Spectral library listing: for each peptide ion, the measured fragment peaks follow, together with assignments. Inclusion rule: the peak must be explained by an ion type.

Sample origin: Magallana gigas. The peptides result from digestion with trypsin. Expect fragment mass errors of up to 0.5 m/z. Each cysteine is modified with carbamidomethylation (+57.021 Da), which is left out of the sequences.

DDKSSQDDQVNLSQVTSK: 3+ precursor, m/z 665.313
• 649.35 ... 100 = y6
• 876.45 ... 95 = y8
• 559.86 ... 64 = b10(2+)
• 877.44 ... 43 = y8 13C
• 650.42 ... 43 = y6 13C
• 616.91 ... 41 = b11(2+)
• 510.27 ... 36 = b9(2+)
• 1002.36 ... 36 = b9-17
• 881.06 ... 36 = b16(2+)
• 335.23 ... 35 = y3
• 762.41 ... 34 = y7
• 830.51 ... 30 = b15(2+)
• 1019.29 ... 28 = b9
• 776.38 ... 28 = b7
• 562.31 ... 27 = y5
• 763.52 ... 15 = y7 13C
• 777.45 ... 15 = b7 13C
• 1118.38 ... 13 = b10
• 434.37 ... 13 = y4
• 234.19 ... 12 = y2
Conf.: very high

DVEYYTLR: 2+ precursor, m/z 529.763
• 844.42 ... 100 = y6
• 520.82 ... 66 = p-18(2+)
• 715.37 ... 50 = y5
• 552.31 ... 38 = y4
• 187.11 ... 26 = a2
• 215.13 ... 25 = b2
• 507.22 ... 21 = b4
• 344.24 ... 18 = b3
• 389.32 ... 16 = y3
• 670.23 ... 12 = b5
• 845.41 ... 10 = y6 13C
• 288.29 ... 10 = y2
• 422.82 ... 10 = y6(2+)
• 508.23 ... 8 = b4 13C
• 716.25 ... 7 = y5 13C
• 175.11 ... 7 = y1
• 771.32 ... 6 = b6
• 884.43 ... 4 = b7
• 652.25 ... 4 = b5-18
• 489.30 ... 4 = b4-18
Conf.: very high